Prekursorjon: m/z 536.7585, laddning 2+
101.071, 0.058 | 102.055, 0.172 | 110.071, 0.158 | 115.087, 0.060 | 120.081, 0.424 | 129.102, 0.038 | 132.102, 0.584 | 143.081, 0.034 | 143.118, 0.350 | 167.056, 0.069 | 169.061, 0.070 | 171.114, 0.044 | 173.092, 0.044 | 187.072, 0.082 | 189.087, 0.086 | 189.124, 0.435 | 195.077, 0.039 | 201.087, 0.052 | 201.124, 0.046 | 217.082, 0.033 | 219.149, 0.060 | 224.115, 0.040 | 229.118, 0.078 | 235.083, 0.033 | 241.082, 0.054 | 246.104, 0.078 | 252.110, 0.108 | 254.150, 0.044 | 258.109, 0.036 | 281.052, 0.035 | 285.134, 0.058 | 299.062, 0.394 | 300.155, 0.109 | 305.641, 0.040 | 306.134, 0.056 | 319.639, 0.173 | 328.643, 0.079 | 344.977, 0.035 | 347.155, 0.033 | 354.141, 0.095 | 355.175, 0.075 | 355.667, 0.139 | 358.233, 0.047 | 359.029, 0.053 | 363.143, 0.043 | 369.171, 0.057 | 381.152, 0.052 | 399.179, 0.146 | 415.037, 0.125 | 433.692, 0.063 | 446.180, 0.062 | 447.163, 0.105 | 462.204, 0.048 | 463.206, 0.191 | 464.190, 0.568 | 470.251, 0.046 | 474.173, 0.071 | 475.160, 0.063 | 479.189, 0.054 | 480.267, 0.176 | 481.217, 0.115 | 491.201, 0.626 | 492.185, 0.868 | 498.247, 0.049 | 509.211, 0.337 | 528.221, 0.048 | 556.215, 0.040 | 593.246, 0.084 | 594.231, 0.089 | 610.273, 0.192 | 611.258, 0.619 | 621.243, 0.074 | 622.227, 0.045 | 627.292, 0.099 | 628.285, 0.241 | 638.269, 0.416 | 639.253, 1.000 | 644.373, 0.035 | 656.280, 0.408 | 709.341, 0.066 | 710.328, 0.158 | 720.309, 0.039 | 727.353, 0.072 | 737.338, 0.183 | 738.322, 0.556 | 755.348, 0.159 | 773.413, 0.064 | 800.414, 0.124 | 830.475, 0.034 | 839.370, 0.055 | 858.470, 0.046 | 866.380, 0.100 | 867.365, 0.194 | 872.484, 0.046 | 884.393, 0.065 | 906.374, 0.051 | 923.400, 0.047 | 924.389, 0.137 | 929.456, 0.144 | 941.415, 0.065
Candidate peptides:
1. QENHFVEGL | 99%
PTMs: none | Elemental formula: C47H69N13O16 | Precursor mass error: +3.7 ppm | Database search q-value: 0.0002 | From protein: Delta(24)-sterol reductase (DHCR24, Q15392) | Measured neutral mass: 1071.502 Da | Order taken from the database: Q1-E2, N3-H4
Fragment annotation:
* 101.07 = a1
* 102.06 = immonium E
* 110.07 = immonium H
* 120.08 = immonium F
* 132.10 = y1
* 169.06 = int(EG-H2O)
* 171.11 = y2-H2O
* 187.07 = int(EG)
* 189.12 = y2
* 201.12 = int(VE-CO)
* 224.12 = int(NH-CO)
* 229.12 = int(VE)
* 241.08 = b2-NH3
* 246.10 = b4-H2O²⁺
* 252.11 = int(NH)
* 258.11 = b2
* 285.13 = int(HF)
* 300.16 = y3-H2O
* 319.64 = b5-H2O²⁺
* 328.64 = b5²⁺
* 354.14 = b3-H2O
* 363.14 = int(ENH-H2O)
* 369.17 = b6-H2O²⁺
* 381.15 = int(ENH)
* 399.18 = int(NHF)
* 433.69 = b7-H2O²⁺
* 462.20 = b8-H2O²⁺
* 481.22 = a4
* 491.20 = b4-H2O
* 492.19 = b4-NH3
* 498.25 = int(NHFV)
* 509.21 = b4
* 528.22 = int(ENHF)
* 628.29 = a5
* 638.27 = b5-H2O
* 639.25 = b5-NH3
* 656.28 = b5
* 727.35 = a6
* 737.34 = b6-H2O
* 738.32 = b6-NH3
* 755.35 = b6
* 866.38 = b7-H2O
* 867.37 = b7-NH3
* 884.39 = b7
* 923.40 = b8-H2O
* 924.39 = b8-NH3
* 941.42 = b8

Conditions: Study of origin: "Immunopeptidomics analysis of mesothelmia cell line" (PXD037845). Sample: Homo sapiens. Data were acquired on peptides that had not been treated with a protease. The measurements were made on Orbitrap Fusion.